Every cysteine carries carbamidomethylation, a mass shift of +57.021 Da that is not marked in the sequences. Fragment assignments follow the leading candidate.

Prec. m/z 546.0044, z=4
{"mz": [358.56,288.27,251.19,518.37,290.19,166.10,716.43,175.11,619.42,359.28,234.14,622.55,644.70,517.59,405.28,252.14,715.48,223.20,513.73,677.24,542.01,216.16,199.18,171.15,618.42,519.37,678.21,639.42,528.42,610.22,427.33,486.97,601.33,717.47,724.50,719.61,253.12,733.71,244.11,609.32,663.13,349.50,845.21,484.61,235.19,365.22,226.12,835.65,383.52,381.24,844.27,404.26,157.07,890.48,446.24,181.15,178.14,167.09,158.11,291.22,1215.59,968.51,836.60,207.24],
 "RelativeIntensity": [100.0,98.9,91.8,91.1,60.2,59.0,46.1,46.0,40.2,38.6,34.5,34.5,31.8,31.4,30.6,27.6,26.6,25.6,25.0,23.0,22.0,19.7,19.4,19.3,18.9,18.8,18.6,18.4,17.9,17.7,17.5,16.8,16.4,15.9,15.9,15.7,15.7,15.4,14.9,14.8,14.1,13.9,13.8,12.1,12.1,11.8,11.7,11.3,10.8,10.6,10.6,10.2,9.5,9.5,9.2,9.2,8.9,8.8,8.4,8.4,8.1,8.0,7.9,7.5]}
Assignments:
- y1 +R, 175.11
- y2 +D, 290.19
- y3 +N[Deamidated], 405.28
- y4 +L, 518.37
- y5 +T, 619.42
- y6 +P, 716.43
- y7++ +H, 427.33
- y8 +D, 968.51
- y10++ +FK, 622.55
- y12+++ +SQ, 486.97
- y16+++, 644.70
- b2 +IH, 251.19
- b3 +N, 365.22
- b5 +ED, 609.32
- b12++, 733.71
- y5-H2O, 601.33
- b12-H2O++, 724.50
- a2, 223.20
- y4 isotope, 519.37
- y6 isotope, 717.47
Candidates: {"IHNEDNSQFKDHPTLN[Deamidated]DR": "98%"}
Modifications: deamidation on N16; Molecular formula: C91H137N29O34; Theoretical neutral mass: 2179.9883 Da; Mass error: +0.1 ppm; Matched intensity: 42%; Backbone bonds with an ion: 13 of 17; Order not shown by the fragments: I1-H2, E4-D5, S7-Q8, F9-K10

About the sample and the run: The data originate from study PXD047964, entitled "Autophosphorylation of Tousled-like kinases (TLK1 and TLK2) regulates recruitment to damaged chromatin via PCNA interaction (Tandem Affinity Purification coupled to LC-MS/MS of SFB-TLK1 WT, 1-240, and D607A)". The sample is from Homo sapiens. The protease here was trypsin. The spectra were recorded on Orbitrap Fusion Lumos. The fragment scans are low resolution (about ±0.5 m/z).